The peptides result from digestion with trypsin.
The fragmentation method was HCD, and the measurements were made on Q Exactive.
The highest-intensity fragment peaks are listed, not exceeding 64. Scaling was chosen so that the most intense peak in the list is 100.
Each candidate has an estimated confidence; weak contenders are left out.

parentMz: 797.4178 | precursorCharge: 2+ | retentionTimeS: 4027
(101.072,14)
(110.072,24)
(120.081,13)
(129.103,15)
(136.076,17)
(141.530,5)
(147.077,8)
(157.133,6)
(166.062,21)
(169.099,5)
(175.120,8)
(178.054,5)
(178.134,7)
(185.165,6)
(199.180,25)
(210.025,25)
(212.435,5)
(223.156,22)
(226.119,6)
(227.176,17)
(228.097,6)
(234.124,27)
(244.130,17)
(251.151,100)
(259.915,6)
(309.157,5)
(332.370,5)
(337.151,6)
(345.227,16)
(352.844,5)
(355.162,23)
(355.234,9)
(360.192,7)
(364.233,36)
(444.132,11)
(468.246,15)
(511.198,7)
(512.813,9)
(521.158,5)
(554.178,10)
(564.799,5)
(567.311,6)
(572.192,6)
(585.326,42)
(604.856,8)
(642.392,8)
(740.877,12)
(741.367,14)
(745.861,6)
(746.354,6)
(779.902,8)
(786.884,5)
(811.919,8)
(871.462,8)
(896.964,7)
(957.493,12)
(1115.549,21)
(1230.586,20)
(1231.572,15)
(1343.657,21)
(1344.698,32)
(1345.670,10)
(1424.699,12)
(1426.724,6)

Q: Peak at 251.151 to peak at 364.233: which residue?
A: The separation is 113.082, consistent with leucine or isoleucine (L/I) at residue mass 113.084.

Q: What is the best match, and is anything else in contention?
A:
1. LHLDGTSPIAEDIGR (prob. 99%)

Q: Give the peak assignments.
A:
110.072  imm H
175.120  y1
223.156  a2
251.151  b2
345.227  y3
364.233  b3
740.877  y14++
957.493  y9
1115.549  y11
1230.586  y12
1231.572  b12-H2O
1343.657  y13
1344.698  b13-H2O

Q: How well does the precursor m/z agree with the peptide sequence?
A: The deviation from the calculated m/z of 797.4152 is +3.3 ppm.

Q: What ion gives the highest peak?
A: The peak at m/z 251.151 is the ion b2, which here means the first 2 residues (LH), charge 1+.